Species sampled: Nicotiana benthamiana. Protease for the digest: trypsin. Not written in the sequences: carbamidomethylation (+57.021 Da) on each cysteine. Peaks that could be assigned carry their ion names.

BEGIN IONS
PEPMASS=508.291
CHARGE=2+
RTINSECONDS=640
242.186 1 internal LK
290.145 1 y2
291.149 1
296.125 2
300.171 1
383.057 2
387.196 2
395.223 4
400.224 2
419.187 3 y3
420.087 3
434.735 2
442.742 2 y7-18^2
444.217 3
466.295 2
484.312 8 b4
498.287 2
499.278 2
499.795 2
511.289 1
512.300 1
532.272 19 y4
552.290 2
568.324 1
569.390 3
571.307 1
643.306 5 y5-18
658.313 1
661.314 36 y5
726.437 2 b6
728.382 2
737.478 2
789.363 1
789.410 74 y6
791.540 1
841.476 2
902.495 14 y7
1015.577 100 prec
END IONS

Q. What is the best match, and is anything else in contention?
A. ILKEIEDR
Reliability: secure, 99%
Competing matches: nothing close

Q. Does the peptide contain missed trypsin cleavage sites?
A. n = 1; after K3.

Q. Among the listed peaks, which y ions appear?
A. y2, y3, y4, y5, y6 and y7.

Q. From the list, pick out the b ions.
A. b4 and b6.

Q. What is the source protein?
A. Eukaryotic translation initiation factor 3 subunit A (TIF3A1, Q40554, Nicotiana tabacum), residues 620 to 627 (shared; other genes: 3).